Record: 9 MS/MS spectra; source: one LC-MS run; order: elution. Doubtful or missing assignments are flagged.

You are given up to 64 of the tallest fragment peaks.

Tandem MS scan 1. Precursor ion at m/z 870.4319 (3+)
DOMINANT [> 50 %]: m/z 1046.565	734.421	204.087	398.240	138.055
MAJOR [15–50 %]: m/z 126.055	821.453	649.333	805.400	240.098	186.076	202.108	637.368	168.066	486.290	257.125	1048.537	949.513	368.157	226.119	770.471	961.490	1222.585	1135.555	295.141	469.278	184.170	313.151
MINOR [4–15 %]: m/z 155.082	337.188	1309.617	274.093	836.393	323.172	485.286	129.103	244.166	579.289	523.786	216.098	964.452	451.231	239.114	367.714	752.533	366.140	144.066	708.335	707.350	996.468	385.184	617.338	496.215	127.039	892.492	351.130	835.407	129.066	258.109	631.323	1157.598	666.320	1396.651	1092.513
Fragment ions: 244.166: y2 +PK, 398.240: y4 +PG, 469.278: y5 +A, 637.368: y7 +PA, 734.421: y8 +P, 367.714: y8(2+), 821.453: y9 +S, 892.492: y10 +A, 949.513: y11 +G, 1046.565: y12 +P, 523.786: y12(2+), 216.098: b3 +GGT, 313.151: b4 +P, 666.320: b7 +PQQ, 129.103: y1-18, 1157.598: y13-17, 295.141: b4-18, 226.119: int PGA, 323.172: int PPQ, 337.188: int PPAA, 385.184: int QQQ, 451.231: int PPQQ, 579.289: int PPQQQ, 708.335: int PPQQQQ[Deamidated]
Peptide: GGTPPQQQQ[Deamidated]QQQQQPGASPPAAPGPK
P(correct): 0.15
Other contenders: GGTPPQQQ[Deamidated]QQQQQQPGASPPAAPGPK (confidence 0.15); GGTPPQQQQQ[Deamidated]QQQQPGASPPAAPGPK (confidence 0.15); GGTPPQQQQQQ[Deamidated]QQQPGASPPAAPGPK (confidence 0.15); none of these (confidence 0.40)
Same sequence; the site is what is uncertain.

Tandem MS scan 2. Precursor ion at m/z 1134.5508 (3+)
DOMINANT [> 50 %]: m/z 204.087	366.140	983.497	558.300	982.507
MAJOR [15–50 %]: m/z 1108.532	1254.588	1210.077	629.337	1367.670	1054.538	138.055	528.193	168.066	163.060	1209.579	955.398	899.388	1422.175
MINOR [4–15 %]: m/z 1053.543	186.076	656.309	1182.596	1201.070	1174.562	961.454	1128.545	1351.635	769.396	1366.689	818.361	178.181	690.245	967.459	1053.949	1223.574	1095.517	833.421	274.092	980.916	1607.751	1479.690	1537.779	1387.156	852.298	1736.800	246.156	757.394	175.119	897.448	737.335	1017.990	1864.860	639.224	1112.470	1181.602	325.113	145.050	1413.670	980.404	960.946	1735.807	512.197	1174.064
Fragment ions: 175.119: y1 +R, 246.156: y2 +A, 558.300: y5 +PSQ, 629.337: y6 +A, 757.394: y7 +Q, 983.497: y9 +PQ[Deamidated], 1054.538: y10 +A, 1182.596: y11 +Q, 1367.670: y13 +GQ, 1537.779: y15 +GL, 769.396: y15(2+), 833.421: y16(2+) +Q, 897.448: y17(2+) +Q, 967.459: b8, 1095.517: b9 +Q, 1223.574: b10 +Q, 1351.635: b11 +Q, 1479.690: b12 +Q, 1607.751: b13 +Q, 1735.807: b14 +Q, 1128.545: parent-17(3+), 1736.800: b14 isotope
Peptide: QPQTQQQQQQQQQQQGLGQQAPQ[Deamidated]QAPSQAR as its M+1 isotope
P(correct): 0.60
Other contenders: QPQTQQQQQQQQQQQ[Deamidated]GLGQQAPQQAPSQAR as its M+1 isotope (confidence 0.10); QPQTQQQQQQQQQQ[Deamidated]QGLGQQAPQ[Deamidated]QAPSQAR (confidence 0.05); none of these (confidence 0.25)

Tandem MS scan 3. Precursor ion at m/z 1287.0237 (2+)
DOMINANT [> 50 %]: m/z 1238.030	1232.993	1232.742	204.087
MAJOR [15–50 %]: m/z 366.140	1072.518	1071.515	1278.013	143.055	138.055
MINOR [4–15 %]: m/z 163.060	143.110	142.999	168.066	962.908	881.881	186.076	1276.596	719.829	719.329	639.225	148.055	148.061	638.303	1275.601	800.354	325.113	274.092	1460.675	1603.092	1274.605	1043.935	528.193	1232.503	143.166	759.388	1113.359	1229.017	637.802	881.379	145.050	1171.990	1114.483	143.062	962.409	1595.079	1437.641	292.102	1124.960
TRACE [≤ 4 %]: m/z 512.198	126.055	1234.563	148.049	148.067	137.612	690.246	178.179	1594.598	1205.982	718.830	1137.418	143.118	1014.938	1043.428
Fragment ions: 759.388: y6, 1274.605: y10, 1460.675: y12 +GE, 1114.483: y19(2+), 1171.990: y20(2+) +D, 1113.359: b10, 1238.030: parent-98(2+), 1278.013: parent-18(2+), 1275.601: y10 isotope, 1276.596: y10 2nd isotope
Peptide: DDDAETGLT[Phospho]DGEEKEEPKEEEK
P(correct): 0.25
Other contenders: DDDAET[Phospho]GLTDGEEKEEPKEEEK (confidence 0.15); none of these (confidence 0.60)
Same sequence; the site is what is uncertain.

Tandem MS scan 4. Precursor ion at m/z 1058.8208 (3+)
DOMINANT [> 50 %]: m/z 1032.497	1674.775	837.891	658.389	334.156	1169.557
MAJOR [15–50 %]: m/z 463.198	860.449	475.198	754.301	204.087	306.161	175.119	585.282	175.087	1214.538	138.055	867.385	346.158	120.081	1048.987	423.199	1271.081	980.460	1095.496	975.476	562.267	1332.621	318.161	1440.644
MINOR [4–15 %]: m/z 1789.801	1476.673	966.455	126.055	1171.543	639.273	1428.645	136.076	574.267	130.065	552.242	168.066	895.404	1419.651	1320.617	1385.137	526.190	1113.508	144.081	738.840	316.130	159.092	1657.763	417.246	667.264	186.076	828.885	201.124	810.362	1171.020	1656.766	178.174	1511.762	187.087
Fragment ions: 175.119: y1 +R, 417.246: y3 +LE, 658.389: y5 +LQ, 334.156: b2 +FW, 463.198: b3 +E, 562.267: b4 +V, 1428.645: b12, 306.161: a2, 423.199: int HGID, 120.081: Imm-F, 136.076: Imm-Y, 159.092: Imm-W
Peptide: FWEVISDEHGIDIAGNYC[Carbamidomethyl]GNAS[Phospho]LQLER as its M+1 isotope
P(correct): 0.55
Other contenders: FWEVISDEHGIDIAGNY[Phospho]C[Carbamidomethyl]GNASLQLER as its M+1 isotope (confidence 0.20); none of these (confidence 0.25)
Same sequence; the site is what is uncertain.

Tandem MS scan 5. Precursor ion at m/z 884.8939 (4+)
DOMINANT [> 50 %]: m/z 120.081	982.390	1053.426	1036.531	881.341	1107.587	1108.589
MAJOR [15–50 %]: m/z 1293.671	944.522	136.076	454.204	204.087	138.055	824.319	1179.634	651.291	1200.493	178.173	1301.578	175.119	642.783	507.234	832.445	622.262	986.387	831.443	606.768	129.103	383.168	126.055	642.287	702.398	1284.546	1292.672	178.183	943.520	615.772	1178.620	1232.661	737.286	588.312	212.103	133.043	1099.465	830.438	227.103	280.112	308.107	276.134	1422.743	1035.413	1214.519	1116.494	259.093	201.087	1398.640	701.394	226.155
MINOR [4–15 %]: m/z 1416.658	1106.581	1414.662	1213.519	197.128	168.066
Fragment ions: 175.119: y1 +R, 507.234: y4 +ATC[Carbamidomethyl], 622.262: y5 +D, 737.286: y6 +D, 824.319: y7 +S, 881.341: y8 +G, 982.390: y9 +T, 1053.426: y10 +A, 1200.493: y11 +F, 1116.494: b10, 615.772: b11(2+) +N, 1301.578: b12 +A, 651.291: b12(2+), 1414.662: b13 +I, 1035.413: y10-18, 212.103: b2-18, 986.387: b9-17, 1099.465: b10-17, 1213.519: b11-17, 606.768: b11-18(2+), 1284.546: b12-17, 642.287: b12-18(2+), 642.783: b12-17(2+), 226.155: int PK, 280.112: int C[Carbamidomethyl]F-28, 308.107: int C[Carbamidomethyl]F, 120.081: Imm-F, 133.043: Imm-C(cam), 1214.519: b11-17 isotope
Peptide: QTFTGHESDINAIC[Carbamidomethyl]FFPKGN[Deamidated]AFATGSDDATC[Carbamidomethyl]R
P(correct): 0.75
Other contenders: QTFTGHESDINAIC[Carbamidomethyl]FFPKGNAFATGSDDATC[Carbamidomethyl]R as its M+1 isotope (confidence 0.15)
Deamidation and a 13C precursor both add about 1 Da.

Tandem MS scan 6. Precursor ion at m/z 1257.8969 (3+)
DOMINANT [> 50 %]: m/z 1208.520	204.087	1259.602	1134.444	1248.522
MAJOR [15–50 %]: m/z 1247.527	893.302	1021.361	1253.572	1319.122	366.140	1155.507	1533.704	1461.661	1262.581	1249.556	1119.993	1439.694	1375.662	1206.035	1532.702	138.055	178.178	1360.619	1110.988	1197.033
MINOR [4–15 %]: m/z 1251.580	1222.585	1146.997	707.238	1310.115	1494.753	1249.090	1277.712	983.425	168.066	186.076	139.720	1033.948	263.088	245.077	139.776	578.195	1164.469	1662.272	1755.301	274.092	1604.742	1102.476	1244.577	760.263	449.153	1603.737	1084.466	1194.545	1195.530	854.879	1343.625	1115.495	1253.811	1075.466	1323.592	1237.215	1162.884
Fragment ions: 263.088: y2 +ED, 449.153: y4 +GE, 578.195: y5 +E, 707.238: y6 +E, 893.302: y8 +GE, 1021.361: y9 +Q, 1134.444: y10 +L, 1247.527: y11 +L, 1360.619: y12 +L, 1461.661: y13 +T, 1532.702: y14 +A, 1603.737: y15 +A, 1194.545: b10, 1323.592: b11 +Q[Deamidated], 983.425: b16(2+), 1033.948: b17(2+) +T, 1084.466: b18(2+) +T, 1119.993: b19(2+) +A, 1155.507: b20(2+) +A, 1206.035: b21(2+) +T, 1262.581: b22(2+) +L, 1319.122: b23(2+) +L, 1375.662: b24(2+) +L, 1439.694: b25(2+) +Q, 245.077: y2-18, 1075.466: b18-18(2+), 1110.988: b19-18(2+), 1146.997: b20-17(2+), 1197.033: b21-18(2+), 1253.572: b22-18(2+), 1310.115: b23-18(2+), 1248.522: y11 isotope, 1533.704: y14 isotope, 1604.742: y15 isotope
Peptide: AAC[Carbamidomethyl]EQLHQQQQ[Deamidated]QQQEETTAATLLLQGEEEGEED as its M+1 isotope
P(correct): 0.90

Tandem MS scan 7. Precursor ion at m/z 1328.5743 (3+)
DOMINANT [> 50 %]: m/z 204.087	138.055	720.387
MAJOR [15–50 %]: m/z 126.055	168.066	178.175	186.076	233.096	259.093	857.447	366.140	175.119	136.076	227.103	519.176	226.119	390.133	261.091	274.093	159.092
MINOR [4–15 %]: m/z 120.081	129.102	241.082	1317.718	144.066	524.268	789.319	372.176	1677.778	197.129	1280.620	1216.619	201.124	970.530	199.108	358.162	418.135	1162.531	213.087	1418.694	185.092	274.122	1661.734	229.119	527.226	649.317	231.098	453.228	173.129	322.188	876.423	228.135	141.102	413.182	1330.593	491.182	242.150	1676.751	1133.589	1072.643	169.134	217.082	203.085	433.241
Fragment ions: nothing assigned
Peptide: unidentified

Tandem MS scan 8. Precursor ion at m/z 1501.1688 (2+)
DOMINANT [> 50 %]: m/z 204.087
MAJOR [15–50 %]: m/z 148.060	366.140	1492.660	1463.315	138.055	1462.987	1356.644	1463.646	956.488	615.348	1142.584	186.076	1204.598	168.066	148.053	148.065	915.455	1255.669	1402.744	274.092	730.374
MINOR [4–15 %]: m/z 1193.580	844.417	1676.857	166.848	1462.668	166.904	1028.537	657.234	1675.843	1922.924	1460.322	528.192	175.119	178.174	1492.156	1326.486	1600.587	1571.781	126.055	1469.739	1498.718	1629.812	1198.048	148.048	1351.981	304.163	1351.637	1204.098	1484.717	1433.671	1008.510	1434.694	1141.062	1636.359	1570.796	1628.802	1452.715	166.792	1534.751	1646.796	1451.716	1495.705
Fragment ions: 175.119: y1 +R, 304.163: y2 +E, 615.348: y5 +PTI, 730.374: y6 +D, 844.417: y7 +N, 915.455: y8 +A, 1028.537: y9 +L, 1142.584: y10 +N, 1255.669: y11 +L, 1402.744: y12 +F, 1675.843: y14 +C[Carbamidomethyl]L, 1326.486: b12, 1492.156: parent-18(2+), 1492.660: parent-17(2+), 1676.857: y14 isotope
Peptide: SDFEEN[Deamidated]GSMDNVC[Carbamidomethyl]LFLNLANDPTIER
P(correct): 0.65
Other contenders: SDFEENGSMDN[Deamidated]VC[Carbamidomethyl]LFLNLANDPTIER (confidence 0.10); none of these (confidence 0.25)
Same sequence; the site is what is uncertain.

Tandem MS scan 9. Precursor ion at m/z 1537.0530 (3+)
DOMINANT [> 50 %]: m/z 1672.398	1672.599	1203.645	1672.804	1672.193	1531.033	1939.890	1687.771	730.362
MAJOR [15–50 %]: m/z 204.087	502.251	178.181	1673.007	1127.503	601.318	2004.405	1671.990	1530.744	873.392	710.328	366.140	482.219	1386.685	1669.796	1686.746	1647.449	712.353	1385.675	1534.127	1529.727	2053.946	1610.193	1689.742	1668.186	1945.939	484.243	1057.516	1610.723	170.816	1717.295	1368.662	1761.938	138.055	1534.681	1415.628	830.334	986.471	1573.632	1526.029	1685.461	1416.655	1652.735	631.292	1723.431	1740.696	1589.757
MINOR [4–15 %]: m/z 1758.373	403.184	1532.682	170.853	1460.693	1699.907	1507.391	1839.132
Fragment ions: 482.219: y3 +C[Carbamidomethyl]FR, 710.328: y5 +DI, 873.392: y6 +Y, 986.471: y7 +L, 1057.516: y8 +A, 1689.742: y13, 1610.193: y26(2+), 1717.295: y28(2+) +TL, 1939.890: y32(2+), 2004.405: y33(2+) +E, 2053.946: y34(2+) +V, 403.184: b4, 502.251: b5 +V, 601.318: b6 +V, 730.362: b7 +E, 484.243: b5-18, 712.353: b7-18, 1531.033: parent-17(3+)
Peptide: VSDTVVEPYNATLSIHQLVENTDETYC[Carbamidomethyl]IDN[Deamidated]EALYDIC[Carbamidomethyl]FR as its M+1 isotope
P(correct): 0.45
Other contenders: VSDTVVEPYN[Deamidated]ATLSIHQLVENTDETYC[Carbamidomethyl]IDNEALYDIC[Carbamidomethyl]FR as its M+1 isotope (confidence 0.45)

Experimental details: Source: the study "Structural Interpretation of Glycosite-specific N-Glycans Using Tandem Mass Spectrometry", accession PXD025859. The study develops StrucGP, an algorithm for interpreting site-specific N-glycan structures on intact glycopeptides from tandem mass spectra. Intact glycopeptides from mouse brain, Drosophila cells and a mixture of four standard glycoproteins were analysed, using different combinations of desalting and enrichment columns and exoglycosidase digestions (sialidase, fucosidase, hexosaminidase, galactosidase) to validate the structure assignments. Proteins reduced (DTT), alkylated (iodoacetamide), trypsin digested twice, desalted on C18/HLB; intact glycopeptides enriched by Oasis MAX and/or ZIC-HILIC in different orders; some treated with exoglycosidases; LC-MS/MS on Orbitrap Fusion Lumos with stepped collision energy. Peptides were generated by digestion with trypsin. Instrument: Orbitrap Fusion Lumos (fragmentation by HCD).